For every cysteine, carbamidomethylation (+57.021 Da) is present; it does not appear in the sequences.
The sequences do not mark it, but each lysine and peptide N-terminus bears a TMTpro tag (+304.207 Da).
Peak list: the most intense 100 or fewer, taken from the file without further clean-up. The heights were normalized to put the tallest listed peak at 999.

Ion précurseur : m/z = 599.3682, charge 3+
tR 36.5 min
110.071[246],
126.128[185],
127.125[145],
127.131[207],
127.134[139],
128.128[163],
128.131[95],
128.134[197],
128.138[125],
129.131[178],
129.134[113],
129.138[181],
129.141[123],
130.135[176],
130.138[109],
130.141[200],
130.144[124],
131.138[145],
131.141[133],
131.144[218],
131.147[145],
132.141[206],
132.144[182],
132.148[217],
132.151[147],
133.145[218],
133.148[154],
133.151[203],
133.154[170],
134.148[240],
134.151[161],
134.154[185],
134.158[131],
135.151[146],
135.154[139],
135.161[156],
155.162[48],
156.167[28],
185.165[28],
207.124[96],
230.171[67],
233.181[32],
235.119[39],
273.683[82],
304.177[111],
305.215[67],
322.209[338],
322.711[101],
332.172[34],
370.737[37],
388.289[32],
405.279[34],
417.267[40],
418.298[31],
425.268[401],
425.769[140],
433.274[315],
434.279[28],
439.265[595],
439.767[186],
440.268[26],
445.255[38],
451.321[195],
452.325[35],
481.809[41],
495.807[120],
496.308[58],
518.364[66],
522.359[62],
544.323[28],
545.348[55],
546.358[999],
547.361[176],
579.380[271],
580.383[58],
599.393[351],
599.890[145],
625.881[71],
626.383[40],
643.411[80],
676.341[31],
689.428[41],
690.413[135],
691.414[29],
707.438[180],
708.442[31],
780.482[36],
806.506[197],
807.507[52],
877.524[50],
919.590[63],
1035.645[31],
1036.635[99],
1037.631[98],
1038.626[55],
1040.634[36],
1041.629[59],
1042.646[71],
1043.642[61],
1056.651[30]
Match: QLPPHLVQGAK (prob. 90%)
Calculated mass: 1795.0965 Da
Error: -7.7 ppm
Precursor neutral mass: 1795.083 Da
Stretches of unproven order: none
Annotation: 546.358 is b2+, 439.265 is b5++, 433.274 is b1+, 579.380 is y3+, 110.071 is imm(H), 134.148 is tag reporter, 131.144 is tag reporter, 133.145 is tag reporter, 132.148 is tag reporter, 127.131 is tag reporter, 132.141 is tag reporter, 133.151 is tag reporter, 130.141 is tag reporter, 806.506 is y5+, 128.134 is tag reporter, 451.321 is y1+, 439.767 is b5++ iso1, 134.154 is tag reporter, 126.128 is tag reporter, 132.144 is tag reporter, 129.138 is tag reporter, 707.438 is y4+, 129.131 is tag reporter, 547.361 is b2+ iso1, 130.135 is tag reporter, 133.154 is tag reporter, 128.128 is tag reporter, 134.151 is tag reporter, 135.161 is tag reporter, 133.148 is tag reporter, 132.151 is tag reporter, 135.151 is tag reporter, 131.138 is tag reporter, 127.125 is tag reporter, 131.147 is tag reporter, 127.134 is tag reporter, 135.154 is tag reporter, 690.413 is y4-NH3+, 131.141 is tag reporter, 134.158 is tag reporter, 128.138 is tag reporter, 130.144 is tag reporter, 129.141 is tag reporter, 495.807 is b6++, 129.134 is tag reporter, 130.138 is tag reporter, 207.124 is int(PH-CO), 128.131 is tag reporter, 643.411 is b3+, 625.881 is y9++, 305.215 is cleaved tag, 518.364 is a2+, 919.590 is y6+, 522.359 is y2+, 496.308 is b6++ iso1, 580.383 is y3+ iso1, 807.507 is y5+ iso1, 877.524 is b5+, 689.428 is y4-H2O+, 626.383 is y9++ iso1, 235.119 is int(PH), 445.255 is int(LPPH), 452.325 is y1+ iso1, 405.279 is a1+, 332.172 is int(PPH), 708.442 is y4+ iso1, 1056.651 is y7+, 691.414 is y4-NH3+ iso1, 434.279 is b1+ iso1, 544.323 is int(PPHLV), 440.268 is b5++ iso2

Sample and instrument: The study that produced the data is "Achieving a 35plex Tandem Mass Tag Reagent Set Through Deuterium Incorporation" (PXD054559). The biological source of the sample is Homo sapiens. Sample details: material: cells. The peptides result from digestion with trypsin. These are HCD spectra.